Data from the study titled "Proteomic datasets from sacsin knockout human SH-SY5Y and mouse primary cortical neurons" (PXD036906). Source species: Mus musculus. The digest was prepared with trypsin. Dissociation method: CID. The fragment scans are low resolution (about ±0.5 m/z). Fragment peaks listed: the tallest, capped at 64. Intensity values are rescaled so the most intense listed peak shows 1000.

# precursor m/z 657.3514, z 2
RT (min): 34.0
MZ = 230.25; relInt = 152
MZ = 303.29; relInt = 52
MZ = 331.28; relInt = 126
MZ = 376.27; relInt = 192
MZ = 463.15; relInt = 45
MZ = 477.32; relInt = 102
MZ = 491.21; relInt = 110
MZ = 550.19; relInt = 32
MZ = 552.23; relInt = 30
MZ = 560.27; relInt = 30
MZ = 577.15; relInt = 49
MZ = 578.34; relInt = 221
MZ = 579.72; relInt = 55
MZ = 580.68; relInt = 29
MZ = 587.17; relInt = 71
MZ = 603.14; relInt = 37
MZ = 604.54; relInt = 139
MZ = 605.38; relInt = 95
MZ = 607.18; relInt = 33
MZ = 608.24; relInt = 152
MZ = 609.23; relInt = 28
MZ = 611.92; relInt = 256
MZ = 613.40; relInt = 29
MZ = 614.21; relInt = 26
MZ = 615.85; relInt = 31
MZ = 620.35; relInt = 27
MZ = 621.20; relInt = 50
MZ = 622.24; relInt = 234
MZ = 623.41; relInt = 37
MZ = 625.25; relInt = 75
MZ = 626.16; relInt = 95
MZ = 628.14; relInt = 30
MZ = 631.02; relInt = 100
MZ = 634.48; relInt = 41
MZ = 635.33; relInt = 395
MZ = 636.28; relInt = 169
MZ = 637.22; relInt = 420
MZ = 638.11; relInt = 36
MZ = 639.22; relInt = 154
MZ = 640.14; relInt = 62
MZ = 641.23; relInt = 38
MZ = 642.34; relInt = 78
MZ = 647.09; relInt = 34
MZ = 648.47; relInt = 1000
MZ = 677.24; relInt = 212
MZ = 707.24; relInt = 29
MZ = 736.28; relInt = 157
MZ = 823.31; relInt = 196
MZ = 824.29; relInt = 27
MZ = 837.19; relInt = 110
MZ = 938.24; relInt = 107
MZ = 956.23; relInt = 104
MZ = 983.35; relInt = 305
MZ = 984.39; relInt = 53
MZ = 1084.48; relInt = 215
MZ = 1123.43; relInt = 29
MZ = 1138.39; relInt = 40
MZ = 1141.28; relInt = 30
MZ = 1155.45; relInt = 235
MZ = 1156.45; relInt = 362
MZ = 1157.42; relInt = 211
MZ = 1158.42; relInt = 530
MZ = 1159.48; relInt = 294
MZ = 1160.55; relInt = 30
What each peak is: 376.27 y1 +K(tmt), 477.32 y2 +T, 637.22 y3 +C(cam), 736.28 y4 +V, 823.31 y5 +S, 983.35 y6 +C(cam), 331.28 b1 +(tmt)-T, 491.21 b2 +C(cam), 578.34 b3 +S, 677.24 b4 +V, 837.19 b5 +C(cam), 938.24 b6 +T, 620.35 y3-NH3, 560.27 b3-H2O, 303.29 a1, 463.15 a2, 550.19 a3, 648.47 prec-H2O++, 638.11 y3 M+1, 824.29 y5 M+1, 984.39 y6 M+1
Best candidate: (tmt)-TC(cam)SVC(cam)TK(tmt), 99%
Mods: a TMT 6/10/11-plex tag on the N-terminus, carbamidomethylation on C2, carbamidomethylation on C5 and a TMT 6/10/11-plex tag on K7
Molecular formula: C48[13C]8H98N12[15N]2O17S2
Calculated mass: 1312.6885 Da
Precursor error: -0.2 ppm
Intensity explained: 42%
Bond coverage: 6 of 6
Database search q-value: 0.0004
Taxon: Mus musculus
Precursor neutral mass: 1312.688 Da
Order not fixed by the main ion series: none